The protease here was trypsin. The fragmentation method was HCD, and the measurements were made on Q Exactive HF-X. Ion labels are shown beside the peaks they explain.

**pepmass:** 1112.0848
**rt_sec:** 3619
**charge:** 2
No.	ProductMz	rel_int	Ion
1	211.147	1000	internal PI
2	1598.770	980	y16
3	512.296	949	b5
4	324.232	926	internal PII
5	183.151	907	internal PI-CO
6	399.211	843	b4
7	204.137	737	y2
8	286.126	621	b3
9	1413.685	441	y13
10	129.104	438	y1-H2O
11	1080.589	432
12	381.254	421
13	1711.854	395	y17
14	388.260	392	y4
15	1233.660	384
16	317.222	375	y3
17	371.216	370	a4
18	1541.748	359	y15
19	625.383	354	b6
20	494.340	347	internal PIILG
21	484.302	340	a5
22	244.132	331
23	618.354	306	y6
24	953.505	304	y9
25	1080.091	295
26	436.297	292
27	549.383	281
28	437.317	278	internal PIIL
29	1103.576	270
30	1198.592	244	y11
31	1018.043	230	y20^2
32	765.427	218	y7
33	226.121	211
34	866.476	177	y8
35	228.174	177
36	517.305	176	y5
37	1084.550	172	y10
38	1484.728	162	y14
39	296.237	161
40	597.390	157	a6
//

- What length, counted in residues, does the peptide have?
  It has 22 residues.

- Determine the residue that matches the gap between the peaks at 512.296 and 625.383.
  The match is leucine or isoleucine (L/I): gap 113.087, residue mass 113.084.

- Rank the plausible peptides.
  1) GMPIILGGASQNMSTFTEAIGK, highly likely, 90%

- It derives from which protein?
  Bacterial archaeo-eukaryotic release factor family 6 domain-containing protein (C122C_0399, A0ABM9V5Q0, Leuconostoc gasicomitatum), residues 211 to 232 (not unique: other genes encoding it, 1).